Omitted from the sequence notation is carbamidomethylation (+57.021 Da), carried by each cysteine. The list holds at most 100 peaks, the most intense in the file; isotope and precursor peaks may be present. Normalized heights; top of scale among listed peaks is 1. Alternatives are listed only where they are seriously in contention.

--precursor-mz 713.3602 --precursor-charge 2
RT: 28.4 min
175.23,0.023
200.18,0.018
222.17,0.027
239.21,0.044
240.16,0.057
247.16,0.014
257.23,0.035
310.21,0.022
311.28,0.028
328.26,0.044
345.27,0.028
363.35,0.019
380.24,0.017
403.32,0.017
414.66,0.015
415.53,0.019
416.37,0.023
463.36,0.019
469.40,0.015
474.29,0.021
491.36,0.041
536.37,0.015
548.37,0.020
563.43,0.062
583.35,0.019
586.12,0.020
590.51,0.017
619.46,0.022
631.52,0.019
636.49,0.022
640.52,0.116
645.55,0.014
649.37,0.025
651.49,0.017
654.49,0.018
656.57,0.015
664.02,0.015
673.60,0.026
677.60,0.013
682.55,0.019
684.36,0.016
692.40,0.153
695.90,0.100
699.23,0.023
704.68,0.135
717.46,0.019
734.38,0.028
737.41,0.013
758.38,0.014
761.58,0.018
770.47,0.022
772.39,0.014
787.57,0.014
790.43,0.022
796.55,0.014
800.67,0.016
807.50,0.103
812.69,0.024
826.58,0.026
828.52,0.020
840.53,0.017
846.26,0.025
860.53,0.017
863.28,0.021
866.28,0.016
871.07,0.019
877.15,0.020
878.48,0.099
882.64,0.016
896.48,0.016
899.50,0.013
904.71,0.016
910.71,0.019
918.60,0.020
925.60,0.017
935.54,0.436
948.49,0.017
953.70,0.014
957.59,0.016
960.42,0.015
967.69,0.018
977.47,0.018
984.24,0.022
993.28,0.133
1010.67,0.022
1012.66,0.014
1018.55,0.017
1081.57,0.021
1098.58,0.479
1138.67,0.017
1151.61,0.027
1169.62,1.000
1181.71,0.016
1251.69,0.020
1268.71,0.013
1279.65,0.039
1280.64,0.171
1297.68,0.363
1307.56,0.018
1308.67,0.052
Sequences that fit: {"KQAYGADEFAGLR": "99%"}
Chemical formula: C63H96N18O20; Error: +0.7 ppm; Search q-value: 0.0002; Stretches of unproven order: G11-L12
Interpreted peaks:
- 175.23: y1
- 239.21: b2-18
- 240.16: b2-17
- 257.23: b2
- 310.21: b3-18
- 311.28: b3-17
- 345.27: y3
- 416.37: y4
- 474.29: b4-17
- 491.36: b4
- 548.37: b5
- 563.43: y5
- 619.46: b6
- 640.52: y12-18^2+
- 649.37: y12^2+
- 692.40: y6
- 704.68: p-18^2+
- 734.38: b7
- 790.43: y7-17
- 807.50: y7
- 878.48: y8
- 935.54: y9
- 1098.58: y10
- 1151.61: y11-18
- 1169.62: y11
- 1279.65: y12-18
- 1280.64: y12-17
- 1297.68: y12

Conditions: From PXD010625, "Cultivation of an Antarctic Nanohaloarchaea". Experimental condition: run type: fraction series; organism: Candidatus Nanohaloarchaeum antarcticus with Halorubrum lacusprofundi (enrichment co-culture); material: cells (whole cell protein extract); extract: SDS-PAGE gel slice, in-gel trypsin digest; fraction: gel slice below 52 kDa. The protease here was trypsin. For these measurements the instrument was Orbitrap Fusion Lumos. Fragment m/z values are accurate only to about 0.5.